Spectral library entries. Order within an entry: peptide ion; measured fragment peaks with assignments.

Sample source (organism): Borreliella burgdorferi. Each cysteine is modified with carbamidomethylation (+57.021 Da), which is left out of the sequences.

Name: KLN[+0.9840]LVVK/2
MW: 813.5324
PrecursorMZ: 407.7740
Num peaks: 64
72.081 100 immonium V
72.083 4
72.084 3
74.060 6
84.081 31 immonium K-NH3
86.096 7 immonium L/I
118.086 4
127.087 2
129.102 44 y1-H2O
130.086 20 y1-NH3
141.102 3
147.113 26 y1
169.097 7
173.128 3
183.149 2
197.092 3
200.139 5
214.119 4
217.155 3
227.103 4
228.134 2
229.118 2 int. LN[+0.9840]
240.135 3
242.186 3 b2
246.181 9 y2
253.166 4
270.192 2
287.166 3
310.140 4
328.151 4
340.187 2 b3-NH3
340.722 2
345.250 3 y3
347.229 6
367.209 3
384.236 7
438.283 3
440.324 2 y4-H2O
449.261 2
466.278 3
470.298 4 b4
476.272 2
483.305 2
505.804 7
524.333 2
535.300 2
551.356 2 b5-H2O
552.327 11
553.821 4
554.316 6
562.826 18
569.367 3 b5
573.325 9
598.392 3
623.399 2
634.369 3
651.394 3
664.378 4
741.416 6
747.417 2
750.430 3
761.395 3
765.427 3
778.422 14
Probability correct: 99%